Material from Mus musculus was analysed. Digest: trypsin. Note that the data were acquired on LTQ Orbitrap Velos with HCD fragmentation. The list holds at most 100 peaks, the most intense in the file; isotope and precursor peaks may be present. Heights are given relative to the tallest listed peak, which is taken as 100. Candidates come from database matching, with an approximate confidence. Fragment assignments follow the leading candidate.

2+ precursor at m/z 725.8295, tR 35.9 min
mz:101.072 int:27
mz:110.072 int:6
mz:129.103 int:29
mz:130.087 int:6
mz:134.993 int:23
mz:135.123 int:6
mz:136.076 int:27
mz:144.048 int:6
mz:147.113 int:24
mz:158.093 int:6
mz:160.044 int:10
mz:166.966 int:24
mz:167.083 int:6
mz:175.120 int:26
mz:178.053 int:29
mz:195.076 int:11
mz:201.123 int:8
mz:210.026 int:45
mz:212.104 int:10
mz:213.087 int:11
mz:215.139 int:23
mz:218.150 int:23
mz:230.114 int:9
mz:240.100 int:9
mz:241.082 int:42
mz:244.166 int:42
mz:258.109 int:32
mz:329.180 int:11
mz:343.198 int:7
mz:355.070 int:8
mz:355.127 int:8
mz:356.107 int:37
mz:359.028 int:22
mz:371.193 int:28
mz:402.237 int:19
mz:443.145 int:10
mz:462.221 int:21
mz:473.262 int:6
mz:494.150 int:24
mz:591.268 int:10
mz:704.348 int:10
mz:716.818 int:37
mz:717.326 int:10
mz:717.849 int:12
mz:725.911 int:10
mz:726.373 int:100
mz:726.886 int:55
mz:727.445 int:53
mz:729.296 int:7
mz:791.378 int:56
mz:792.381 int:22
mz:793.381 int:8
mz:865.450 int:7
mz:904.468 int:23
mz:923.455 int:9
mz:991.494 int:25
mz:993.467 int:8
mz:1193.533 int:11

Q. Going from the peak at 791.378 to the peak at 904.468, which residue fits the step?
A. Gap of 113.090 observed, consistent with residue mass 113.084 for leucine or isoleucine (L/I).

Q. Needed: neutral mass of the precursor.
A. The m/z less the proton mass (1.00728), all multiplied by 2, is 1449.644 Da.

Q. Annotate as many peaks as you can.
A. 147.113 = y1 | 218.150 = y2 | 462.221 = y4 | 591.268 = y5 | 704.348 = y6 | 791.378 = y7 | 904.468 = y8 | 991.494 = y9 | 258.109 = b2 | 129.103 = y1-18 | 130.087 = y1-17 | 201.123 = y2-17 | 329.180 = y3-18 | 240.100 = b2-18 | 241.082 = b2-17 | 355.127 = b3-18 | 356.107 = b3-17 | 443.145 = b4-17 | 101.072 = a1 | 230.114 = a2 | 792.381 = y7 isotope | 793.381 = y7 2nd isotope

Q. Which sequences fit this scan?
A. QEDSSLSLEDEAK (0.99)

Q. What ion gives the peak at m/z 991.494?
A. At m/z 991.494: y9, corresponding to the last 9 residues (SLSLEDEAK), charge 1+.